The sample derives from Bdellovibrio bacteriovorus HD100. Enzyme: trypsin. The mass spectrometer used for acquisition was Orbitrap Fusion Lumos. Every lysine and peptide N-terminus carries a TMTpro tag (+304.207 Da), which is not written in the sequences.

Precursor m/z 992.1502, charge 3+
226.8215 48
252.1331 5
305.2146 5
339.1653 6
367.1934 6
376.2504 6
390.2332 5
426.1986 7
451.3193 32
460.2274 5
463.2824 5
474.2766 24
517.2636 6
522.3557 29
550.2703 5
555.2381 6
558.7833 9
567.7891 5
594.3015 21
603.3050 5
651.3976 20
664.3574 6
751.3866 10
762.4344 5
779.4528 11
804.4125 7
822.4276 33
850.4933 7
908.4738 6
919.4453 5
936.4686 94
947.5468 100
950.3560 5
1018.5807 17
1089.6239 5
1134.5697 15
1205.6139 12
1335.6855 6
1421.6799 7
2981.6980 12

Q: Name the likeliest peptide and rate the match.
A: ASSNSANPTASESMMDAAPAQEAK, firm

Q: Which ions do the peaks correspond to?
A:
tag ion	305.21
b1	376.25
y4²⁺	390.23
internal PAQE	426.20
y1	451.32
b2	463.28
y6²⁺	474.28
y2	522.36
y3	651.40
b4	664.36
b5	751.39
y4-NH3	762.43
y4	779.45
b6-H2O	804.41
b6	822.43
y5	850.49
a7	908.47
b7-NH3	919.45
b7	936.47
y6	947.55
y7	1018.58
y8	1089.62
b9	1134.57
b10	1205.61
y10	1335.69
b12	1421.68

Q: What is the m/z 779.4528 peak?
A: mz=779.4528; ion=y4; description=the last 4 residues (QEAK), charge 1+

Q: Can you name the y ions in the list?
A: y1, y2, y3, y4, y5, y6, y7, y8 and y10.

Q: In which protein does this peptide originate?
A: Ribonucleoside-diphosphate reductase (nrdA, Q6MLM3), residues 755 to 778.

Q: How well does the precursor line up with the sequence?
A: theoretical_mz=992.1508; error=-0.6 ppm.